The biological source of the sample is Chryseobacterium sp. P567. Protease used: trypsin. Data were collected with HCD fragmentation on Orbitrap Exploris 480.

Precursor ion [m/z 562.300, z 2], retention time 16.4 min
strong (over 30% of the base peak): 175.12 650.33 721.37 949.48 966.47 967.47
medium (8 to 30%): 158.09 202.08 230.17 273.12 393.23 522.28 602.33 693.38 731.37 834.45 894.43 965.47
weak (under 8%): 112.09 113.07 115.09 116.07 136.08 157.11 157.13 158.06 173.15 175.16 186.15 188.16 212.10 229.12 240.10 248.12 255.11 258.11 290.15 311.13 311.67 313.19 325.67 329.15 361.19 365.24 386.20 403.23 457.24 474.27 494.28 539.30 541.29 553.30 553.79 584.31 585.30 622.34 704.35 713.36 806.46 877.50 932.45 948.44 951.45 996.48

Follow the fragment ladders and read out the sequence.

With m/z 562.300 and charge 2+, the precursor has a neutral mass of 1122.585 Da.

y series from the C-terminal end, starting value H2O + H+ (19.018):
y1 175.12: +156.10 = R
y2 290.15: +115.03 = D
y3 403.23: +113.08 = L/I
y4 474.27: +71.04 = A
y5 602.33: +128.06 = Q
y6 731.37: +129.04 = E
Step from the final y ion to the whole peptide (MH+): 392.22 = Y with the terminal +229.16

Start at 1.007 (a proton) and follow the b series from the N-terminus:
b1 393.23: +392.22 = Y with the terminal +229.16
b2 522.28: +129.05 = E
b3 650.33: +128.05 = Q
b4 721.37: +71.04 = A
b5 834.45: +113.08 = L/I
b6 949.48: +115.03 = D
Gap between the last b ion and the whole peptide (MH+, less water): 156.10 = R

With a calculated mass of 1122.587 Da, [TMT6plex]-YEQAIDR is the matched peptide. Telling L from I takes more than these masses.

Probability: 99%
Peak labels:
ion	m/z
immonium R-NH3	112.09
immonium Y	136.08
y1-H2O	157.11
y1-NH3	158.09
y1	175.12
int. ID	229.12
cleaved tag	230.17
int. EQ-H2O	240.10
int. EQ	258.11
y2-NH3	273.12
y2	290.15
int. EQA-H2O	311.13
int. QAI	313.19
int. EQA	329.15
a1	365.24
y3-NH3	386.20
b1	393.23
y3	403.23
y4-NH3	457.24
y4	474.27
a2	494.28
b2	522.28
parent-H2O^2	553.30
parent-NH3^2	553.79
y5-H2O	584.31
y5-NH3	585.30
y5	602.33
a3	622.34
b3	650.33
a4	693.38
b4-NH3	704.35
y6-H2O	713.36
b4	721.37
y6	731.37
a5	806.46
b5	834.45
b6-NH3	932.45
b6	949.48